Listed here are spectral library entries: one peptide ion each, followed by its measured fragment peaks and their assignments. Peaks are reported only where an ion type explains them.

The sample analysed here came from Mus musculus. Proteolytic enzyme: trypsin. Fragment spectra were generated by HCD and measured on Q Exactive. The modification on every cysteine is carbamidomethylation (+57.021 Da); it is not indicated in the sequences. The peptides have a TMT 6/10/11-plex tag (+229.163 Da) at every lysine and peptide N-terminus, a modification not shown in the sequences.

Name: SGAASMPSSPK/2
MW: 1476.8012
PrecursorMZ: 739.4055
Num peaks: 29
185.0918 5 int. PS
230.1698 100 intact tag
289.2062 10 a_1
317.2016 20 b_1
374.2236 12 b_2
376.2749 24 y_1
417.2650 17 a_3
445.2600 38 b_3
473.3276 90 y_2
488.3017 12 a_4
516.2969 34 b_4
560.3594 22 y_3
575.3354 13 a_5
585.3177 12 b_5-H2O
603.3287 73 b_5
647.3904 8 y_4
706.3734 27 a_6
716.3565 14 b_6-H2O
730.4009 10 p-H2O++
734.3690 52 b_6
744.4436 94 y_5
875.4883 12 y_6
918.4514 10 b_8
962.5135 10 y_7
977.4919 10 a_9
987.4727 6 b_9-H2O
1005.4861 21 b_9
1033.5592 11 y_8
1161.6158 9 y_10
Estimated confidence: very high

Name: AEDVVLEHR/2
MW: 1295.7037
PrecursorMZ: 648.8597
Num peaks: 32
102.0553 5 E immonium
110.0715 65 H immonium
112.0871 8 R-NH3 immonium
157.1083 6 y_1-H2O
158.0922 16 y_1-NH3
175.1188 100 y_1
230.1700 49 intact tag
249.0979 8 int. EH-H2O
267.1084 7 int. EH
273.2121 13 a_1
294.1666 8 y_2-H2O
295.1511 18 y_2-NH3
301.2070 16 b_1
312.1774 86 y_2
402.2539 5 a_2
424.1938 6 y_3-NH3
430.2498 12 b_2
441.2199 4 y_3
537.2787 4 y_4-NH3
545.2764 67 b_3
554.3040 4 y_4
640.3472 5 p-NH3++
644.3445 45 b_4
653.3721 5 y_5
715.4180 5 a_5
743.4127 57 b_5
752.4406 30 y_6
856.4962 34 b_6
867.4659 8 y_7
957.5452 4 a_7
985.5391 34 b_7
996.5082 8 y_8
Estimated confidence: very high

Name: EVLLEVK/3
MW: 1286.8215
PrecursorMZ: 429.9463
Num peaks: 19
102.0558 19 E immonium
215.1386 4 int. LE-CO
230.1697 45 intact tag
243.1333 4 int. LE
331.2172 8 a_1
359.2119 43 b_1
359.2485 3 y_1-NH3
376.2748 100 y_1
458.2799 77 b_2
475.3431 53 y_2
543.3660 9 a_3
571.3627 72 b_3
586.3743 14 y_3-H2O
604.3844 20 y_3
656.4526 2 a_4
684.4473 19 b_4
717.4710 2 y_4
785.4908 2 a_5
813.4905 7 b_5
Estimated confidence: very high